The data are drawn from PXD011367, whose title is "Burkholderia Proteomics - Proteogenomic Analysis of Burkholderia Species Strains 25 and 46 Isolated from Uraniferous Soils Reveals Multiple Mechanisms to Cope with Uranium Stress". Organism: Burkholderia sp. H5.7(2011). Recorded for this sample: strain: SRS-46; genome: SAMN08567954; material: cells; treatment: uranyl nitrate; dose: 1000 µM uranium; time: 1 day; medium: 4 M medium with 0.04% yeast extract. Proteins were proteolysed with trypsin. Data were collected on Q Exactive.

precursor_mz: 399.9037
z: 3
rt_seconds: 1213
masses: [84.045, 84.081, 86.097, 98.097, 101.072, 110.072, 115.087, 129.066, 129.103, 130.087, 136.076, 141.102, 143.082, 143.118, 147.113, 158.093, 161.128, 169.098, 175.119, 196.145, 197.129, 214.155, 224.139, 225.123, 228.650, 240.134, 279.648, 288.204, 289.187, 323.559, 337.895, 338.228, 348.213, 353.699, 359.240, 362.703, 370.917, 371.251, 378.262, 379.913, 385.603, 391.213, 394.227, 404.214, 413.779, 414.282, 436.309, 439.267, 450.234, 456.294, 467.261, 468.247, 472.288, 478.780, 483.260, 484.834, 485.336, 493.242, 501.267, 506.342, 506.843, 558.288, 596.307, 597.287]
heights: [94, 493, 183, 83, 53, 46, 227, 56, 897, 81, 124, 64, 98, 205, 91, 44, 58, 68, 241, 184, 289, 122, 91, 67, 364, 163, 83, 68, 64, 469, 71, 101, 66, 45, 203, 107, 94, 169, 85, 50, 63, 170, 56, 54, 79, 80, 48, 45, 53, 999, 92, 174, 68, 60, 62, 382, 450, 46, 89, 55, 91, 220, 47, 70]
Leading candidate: QIKDEKPALR
Chance of being right: 0.99
Close rivals: none in contention
Elemental formula: C52H92N16O16
Theoretical neutral mass: 1196.6877 Da
Precursor mass error: +1.3 ppm
Matched intensity: 39%
Bond coverage: 5 of 9
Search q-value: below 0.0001
Observed mass: 1196.689 Da
Order taken from the database: Q1-I2, K3-K6
Annotated peaks: 175.119 [y1] | 288.204 [y2] | 359.240 [y3] | 456.294 [y4] | 228.650 [y4++] | 478.780 [y8++] | 158.093 [y1-NH3] | 439.267 [y4-NH3] | 348.213 [y6-H2O++] | 224.139 [b2-H2O] | 225.123 [b2-NH3] | 467.261 [b4-H2O] | 468.247 [b4-NH3] | 596.307 [b5-H2O] | 597.287 [b5-NH3] | 362.703 [b6-H2O++] | 101.072 [a1] | 214.155 [a2] | 394.227 [precursor-NH3+++] | 501.267 [KDEK internal] | 84.045 [imm(E-H2O)] | 84.081 [imm(K-NH3)] | 86.097 [imm(L/I)]